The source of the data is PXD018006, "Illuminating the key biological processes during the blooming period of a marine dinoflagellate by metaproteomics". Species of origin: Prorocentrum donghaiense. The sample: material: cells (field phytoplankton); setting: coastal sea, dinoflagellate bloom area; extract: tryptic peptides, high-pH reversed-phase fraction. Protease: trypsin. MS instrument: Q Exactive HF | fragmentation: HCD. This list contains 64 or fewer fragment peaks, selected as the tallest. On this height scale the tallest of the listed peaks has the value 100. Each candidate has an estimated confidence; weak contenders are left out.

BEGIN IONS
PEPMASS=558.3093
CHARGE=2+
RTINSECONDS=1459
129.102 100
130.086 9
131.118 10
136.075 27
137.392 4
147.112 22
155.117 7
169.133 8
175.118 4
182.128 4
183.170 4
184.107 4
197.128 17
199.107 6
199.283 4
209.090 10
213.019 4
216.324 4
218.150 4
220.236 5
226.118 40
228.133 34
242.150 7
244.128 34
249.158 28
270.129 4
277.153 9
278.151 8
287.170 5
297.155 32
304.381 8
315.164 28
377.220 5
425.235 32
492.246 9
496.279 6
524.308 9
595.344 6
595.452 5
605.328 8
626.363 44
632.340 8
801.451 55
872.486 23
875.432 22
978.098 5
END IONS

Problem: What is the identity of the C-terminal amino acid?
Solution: Lysine (K)

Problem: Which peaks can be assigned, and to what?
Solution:
147.112 y1
278.151 y2
377.220 y3
492.246 y4
605.328 y5
801.451 y7
872.486 y8
244.128 b2
315.164 b3
129.102 y1-H2O
130.086 y1-NH3
226.118 b2-H2O
297.155 b3-H2O
287.170 a3
425.235 internal-PVID
524.308 internal-PVIDV

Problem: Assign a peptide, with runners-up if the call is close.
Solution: DKAPVIDVMK (prob. 0.99)

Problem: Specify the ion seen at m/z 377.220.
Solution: m/z 377.220 = y3; the last 3 residues (VMK), charge 1+.